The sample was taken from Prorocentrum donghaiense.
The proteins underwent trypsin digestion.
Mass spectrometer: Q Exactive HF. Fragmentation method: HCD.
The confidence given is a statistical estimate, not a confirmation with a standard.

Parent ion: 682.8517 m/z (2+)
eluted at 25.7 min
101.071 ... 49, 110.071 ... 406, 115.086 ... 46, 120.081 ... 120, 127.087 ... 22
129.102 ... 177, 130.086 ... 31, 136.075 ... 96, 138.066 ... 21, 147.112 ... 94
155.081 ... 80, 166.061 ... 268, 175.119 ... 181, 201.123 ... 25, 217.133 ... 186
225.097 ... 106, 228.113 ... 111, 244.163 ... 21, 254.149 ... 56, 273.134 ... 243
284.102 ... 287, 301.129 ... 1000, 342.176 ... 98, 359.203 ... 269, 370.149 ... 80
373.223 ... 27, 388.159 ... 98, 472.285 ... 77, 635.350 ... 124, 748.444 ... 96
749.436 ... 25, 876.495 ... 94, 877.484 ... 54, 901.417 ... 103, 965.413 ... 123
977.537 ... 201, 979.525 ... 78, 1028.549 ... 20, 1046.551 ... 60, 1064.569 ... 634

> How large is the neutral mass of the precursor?
1363.689 Da; that is (m/z − 1.00728) times 2.

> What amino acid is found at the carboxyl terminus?
R (arginine).

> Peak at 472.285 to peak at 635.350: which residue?
The separation is 163.065, consistent with tyrosine (Y) at residue mass 163.063.

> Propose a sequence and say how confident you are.
YHSTQLYIPSR, 99%

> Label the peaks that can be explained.
b(2) (301.129), y(9) (1064.569), immonium H (110.071), y(3) (359.203), a(2) (273.134), y(8) (977.537), y(1) (175.119), y(5) (635.350), int HS (225.097), b(3) (388.159), y(3)-NH3 (342.176), y(6) (748.444), immonium Y (136.075), y(7) (876.495), b(3)-H2O (370.149), y(4) (472.285), y(9)-H2O (1046.551), immonium Q (101.071)

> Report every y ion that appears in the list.
y1, y3, y4, y5, y6, y7, y8 and y9.

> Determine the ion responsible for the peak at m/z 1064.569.
The ion observed at m/z 1064.569 is y(9). It represents the last 9 residues (STQLYIPSR), charge 1+.

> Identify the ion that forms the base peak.
The signal at m/z 301.129 corresponds to b(2), namely the first 2 residues (YH), charge 1+.